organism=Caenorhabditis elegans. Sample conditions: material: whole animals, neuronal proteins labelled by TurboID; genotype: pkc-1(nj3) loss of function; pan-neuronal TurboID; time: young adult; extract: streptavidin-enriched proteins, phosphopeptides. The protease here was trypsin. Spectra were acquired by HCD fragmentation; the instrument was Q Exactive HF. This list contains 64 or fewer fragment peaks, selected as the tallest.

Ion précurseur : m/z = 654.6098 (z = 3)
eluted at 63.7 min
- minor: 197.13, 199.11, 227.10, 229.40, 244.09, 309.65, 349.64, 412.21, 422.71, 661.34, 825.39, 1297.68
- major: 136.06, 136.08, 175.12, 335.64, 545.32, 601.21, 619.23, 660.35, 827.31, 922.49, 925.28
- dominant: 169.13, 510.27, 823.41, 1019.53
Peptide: ERS[+79.9663]PS[+79.9663]PEPVYDANGKR
Reliability: highly likely
Alternative assignments: none
Modifications: phosphorylation on S3 and phosphorylation on S5 | Elemental formula: C76H122N24O33P2 | Calculated monoisotopic mass: 1960.8081 Da | Precursor error: -0.3 ppm | Source protein: Branchpoint-bridging protein (sfa-1, G5EF97) | Residues: 245-260 | Taxon: Caenorhabditis elegans | Precursor neutral mass: 1960.808 Da
Fragment annotation:
- immonium Y, 136.08
- int PV-CO, 169.13
- y1, 175.12
- int PV, 197.13
- int PE-CO, 199.11
- int PE, 227.10
- y7++, 412.21
- y9++, 510.27
- y5, 545.32
- b5-H3PO4, 619.23
- y6, 660.35
- y7, 823.41
- b7-H2O, 925.28
- y9, 1019.53